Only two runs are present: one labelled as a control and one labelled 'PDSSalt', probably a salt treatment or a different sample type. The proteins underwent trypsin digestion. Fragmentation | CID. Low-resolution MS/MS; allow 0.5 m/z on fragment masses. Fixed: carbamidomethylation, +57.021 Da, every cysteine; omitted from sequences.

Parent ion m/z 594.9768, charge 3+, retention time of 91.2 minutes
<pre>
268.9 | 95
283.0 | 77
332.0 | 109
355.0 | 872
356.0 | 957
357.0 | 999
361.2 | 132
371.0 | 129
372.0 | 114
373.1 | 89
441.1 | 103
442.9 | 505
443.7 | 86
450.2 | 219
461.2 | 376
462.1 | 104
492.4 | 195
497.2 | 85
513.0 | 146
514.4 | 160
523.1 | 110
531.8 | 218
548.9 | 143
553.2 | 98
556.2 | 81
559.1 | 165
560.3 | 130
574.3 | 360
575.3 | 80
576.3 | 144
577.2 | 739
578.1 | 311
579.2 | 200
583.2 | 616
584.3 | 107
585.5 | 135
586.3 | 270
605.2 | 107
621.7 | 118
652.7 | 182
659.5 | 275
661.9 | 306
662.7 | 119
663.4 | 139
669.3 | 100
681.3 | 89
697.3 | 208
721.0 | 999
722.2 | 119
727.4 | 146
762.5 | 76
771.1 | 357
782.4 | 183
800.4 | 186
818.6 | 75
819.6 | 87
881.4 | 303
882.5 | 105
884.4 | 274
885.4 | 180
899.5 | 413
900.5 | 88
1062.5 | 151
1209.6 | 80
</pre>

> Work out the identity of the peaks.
[(442.9, "y7++"), (899.5, "b8"), (461.2, "y4"), (574.3, "y5"), (771.1, "y13++"), (661.9, "b11++"), (881.4, "b8-H2O"), (884.4, "y7"), (450.2, "b8++"), (531.8, "b9++"), (492.4, "y8++"), (800.4, "b7"), (782.4, "b7-H2O"), (885.4, "y7 isotope"), (1062.5, "b9"), (727.4, "y12++"), (548.9, "y9++"), (361.2, "y6++"), (332.0, "y3"), (605.2, "b10++ or y10++"), (882.5, "b8-H2O isotope"), (462.1, "y4 isotope"), (669.3, "b6-H2O"), (900.5, "b8 isotope"), (556.2, "b5-H2O or y5-H2O"), (575.3, "y5 isotope"), (1209.6, "b10 or y10"), (818.6, "y14-H2O++")]

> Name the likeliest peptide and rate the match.
ELSEDLLVYFIEQGK
Assignment confidence: 99%

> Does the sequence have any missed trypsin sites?
Missed cleavages: none.

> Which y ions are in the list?
y3, y4, y5, y6, y7, y8, y9, y12 and y13.

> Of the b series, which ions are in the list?
b7, b8, b9 and b11.